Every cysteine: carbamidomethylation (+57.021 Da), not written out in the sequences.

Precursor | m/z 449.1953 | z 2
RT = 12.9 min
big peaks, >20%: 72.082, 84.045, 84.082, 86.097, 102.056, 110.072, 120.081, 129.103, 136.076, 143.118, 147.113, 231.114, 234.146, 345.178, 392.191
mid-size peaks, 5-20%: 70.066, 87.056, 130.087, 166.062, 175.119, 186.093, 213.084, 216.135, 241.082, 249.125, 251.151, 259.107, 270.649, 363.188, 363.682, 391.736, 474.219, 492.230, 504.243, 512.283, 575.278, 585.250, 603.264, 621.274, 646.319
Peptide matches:
  EFEEESK, very high
Modified residues: none | Molecular formula: C38H56N8O17 | Intensity explained: 49% | Backbone bonds with an ion: 5 of 6 | Protein match: Metastasis-associated protein MTA2 (MTA2, O94776) | Taxon: Homo sapiens | Order taken from the database: E1-F2
Marked peaks: 84.05: immonium E-H2O, 84.08: immonium K-NH3, 102.06: a(1), 120.08: immonium F, 129.10: y(1)-H2O, 130.09: y(1)-NH3, 147.11: y(1), 216.14: y(2)-H2O, 234.15: y(2), 249.13: a(2), 259.11: b(2)-H2O, 345.18: y(3)-H2O, 363.19: y(3), 474.22: y(4)-H2O, 492.23: y(4), 603.26: y(5)-H2O, 621.27: y(5)

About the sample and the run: organism=Homo sapiens. Proteins were cut into peptides with trypsin. The spectra were recorded with HCD fragmentation.